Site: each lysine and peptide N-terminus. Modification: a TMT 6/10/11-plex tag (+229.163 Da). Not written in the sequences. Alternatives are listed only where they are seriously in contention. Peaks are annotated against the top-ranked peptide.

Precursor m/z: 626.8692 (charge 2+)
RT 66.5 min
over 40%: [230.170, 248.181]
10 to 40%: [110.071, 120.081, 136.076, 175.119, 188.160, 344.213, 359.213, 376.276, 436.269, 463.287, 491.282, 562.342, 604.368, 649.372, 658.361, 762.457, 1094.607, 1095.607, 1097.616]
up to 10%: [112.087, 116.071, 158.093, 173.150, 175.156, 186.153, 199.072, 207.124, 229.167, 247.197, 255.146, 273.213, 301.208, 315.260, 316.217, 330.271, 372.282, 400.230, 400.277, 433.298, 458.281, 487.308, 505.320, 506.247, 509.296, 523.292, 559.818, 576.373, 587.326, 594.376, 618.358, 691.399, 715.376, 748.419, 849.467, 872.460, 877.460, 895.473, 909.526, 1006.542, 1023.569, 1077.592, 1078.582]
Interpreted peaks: 120.081 (Imm-F), 230.170 (tag ion), 316.217 (a1), 344.213 (b1), 376.276 (y1), 463.287 (a2), 487.308 (y2-H2O), 491.282 (b2), 505.320 (y2), 562.342 (y3), 576.373 (a3), 604.368 (b3), 618.358 (precursor-NH3++), 649.372 (y4), 691.399 (b4), 748.419 (b5), 762.457 (y5), 849.467 (a6), 877.460 (b6), 909.526 (y6)
Leading candidate: NFLSGEK - 0.99
Bonds covered: 6 of 6; Source protein: N-alpha-acetyltransferase 15, NatA auxiliary subunit (NAA15, Q9BXJ9); Organism: Homo sapiens; Observed mass: 1251.724 Da; Peptide ends: one end was not made by the enzyme; Stretches of unproven order: none

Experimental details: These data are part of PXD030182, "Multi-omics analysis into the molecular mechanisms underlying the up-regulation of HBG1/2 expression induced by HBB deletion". Species of origin: Homo sapiens. Sample details: strain: HUDEP2; material: cells; mixed conditions: wild type and HBB knockout. The peptides come from proteins digested with trypsin. Instrument used: LTQ Orbitrap. Fragmentation used: HCD.